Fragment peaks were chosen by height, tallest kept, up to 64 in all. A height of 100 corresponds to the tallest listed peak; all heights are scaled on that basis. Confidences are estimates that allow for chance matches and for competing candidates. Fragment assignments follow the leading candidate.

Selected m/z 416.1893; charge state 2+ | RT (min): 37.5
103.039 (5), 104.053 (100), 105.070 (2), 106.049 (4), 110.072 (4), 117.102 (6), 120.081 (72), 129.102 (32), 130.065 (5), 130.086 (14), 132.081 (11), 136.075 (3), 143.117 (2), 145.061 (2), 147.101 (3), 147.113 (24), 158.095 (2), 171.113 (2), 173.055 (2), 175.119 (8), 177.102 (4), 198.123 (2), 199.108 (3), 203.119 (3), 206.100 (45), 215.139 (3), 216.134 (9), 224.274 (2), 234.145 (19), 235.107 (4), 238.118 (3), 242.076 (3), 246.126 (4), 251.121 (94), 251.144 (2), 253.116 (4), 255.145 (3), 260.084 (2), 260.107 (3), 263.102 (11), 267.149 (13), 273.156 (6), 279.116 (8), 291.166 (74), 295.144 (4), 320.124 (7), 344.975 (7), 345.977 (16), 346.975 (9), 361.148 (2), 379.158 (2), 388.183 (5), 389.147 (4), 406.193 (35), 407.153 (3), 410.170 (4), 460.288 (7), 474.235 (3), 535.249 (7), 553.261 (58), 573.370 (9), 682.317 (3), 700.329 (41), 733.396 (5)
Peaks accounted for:
| m/z | ion |
|---|---|
| 104.053 | immonium M |
| 120.081 | immonium F |
| 129.102 | y1-H2O |
| 130.086 | y1-NH3 |
| 145.061 | internal GS |
| 147.113 | y1 |
| 173.055 | internal DG |
| 216.134 | y2-H2O |
| 234.145 | y2 |
| 235.107 | internal FD-CO |
| 251.121 | a2 |
| 263.102 | internal FD |
| 267.149 | internal FF-CO |
| 273.156 | y3-H2O |
| 279.116 | b2 |
| 291.166 | y3 |
| 295.144 | internal FF |
| 320.124 | internal FDG |
| 388.183 | y4-H2O |
| 406.193 | y4 |
| 407.153 | internal FDGS |
| 410.170 | internal FFD |
| 535.249 | y5-H2O |
| 553.261 | y5 |
| 682.317 | y6-H2O |
| 700.329 | y6 |
Likeliest peptide: MFFDGSK 99%
Modified residues: none | Explained intensity: 76% | Measured neutral mass: 830.364 Da

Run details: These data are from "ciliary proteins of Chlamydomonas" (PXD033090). Organism of origin: Chlamydomonas reinhardtii. The sample: strain: 21gr (CC-1690, mt+); genotype: wild type; material: cilia. The protease here was trypsin. Spectra from Q Exactive HF, fragmentation method HCD.